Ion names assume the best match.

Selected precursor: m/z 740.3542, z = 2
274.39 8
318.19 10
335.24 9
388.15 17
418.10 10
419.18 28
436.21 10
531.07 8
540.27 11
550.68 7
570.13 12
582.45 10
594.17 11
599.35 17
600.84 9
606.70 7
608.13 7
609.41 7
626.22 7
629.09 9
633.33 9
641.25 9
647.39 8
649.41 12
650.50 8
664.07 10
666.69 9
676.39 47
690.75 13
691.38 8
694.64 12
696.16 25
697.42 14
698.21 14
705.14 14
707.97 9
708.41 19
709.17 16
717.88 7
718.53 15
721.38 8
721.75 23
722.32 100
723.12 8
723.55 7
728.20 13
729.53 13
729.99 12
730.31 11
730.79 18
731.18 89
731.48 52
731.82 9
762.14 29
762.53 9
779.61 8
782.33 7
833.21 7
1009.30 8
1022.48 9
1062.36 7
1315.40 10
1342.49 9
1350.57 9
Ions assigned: [(418.10, "y4"), (633.33, "y12^2"), (647.39, "y6 or b6"), (718.53, "b7"), (731.18, "parent-18^2"), (762.14, "y7"), (1062.36, "b10")]
Hits:
- TLEMTAADTQTAAR: 0.90
Theoretical neutral mass: 1478.7035 Da; Share of listed intensity explained: 17%; Bond coverage: 3 of 13; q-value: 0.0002; Residues whose order the peaks leave open: T1-L2, E3-A7, D8-Q10, T11-R14

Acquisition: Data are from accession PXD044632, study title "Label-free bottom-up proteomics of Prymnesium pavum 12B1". The analysed material came from Prymnesium parvum. The protease used was trypsin. The instrument was Orbitrap Fusion, and the fragmentation method was CID. Expect fragment mass errors of up to 0.5 m/z.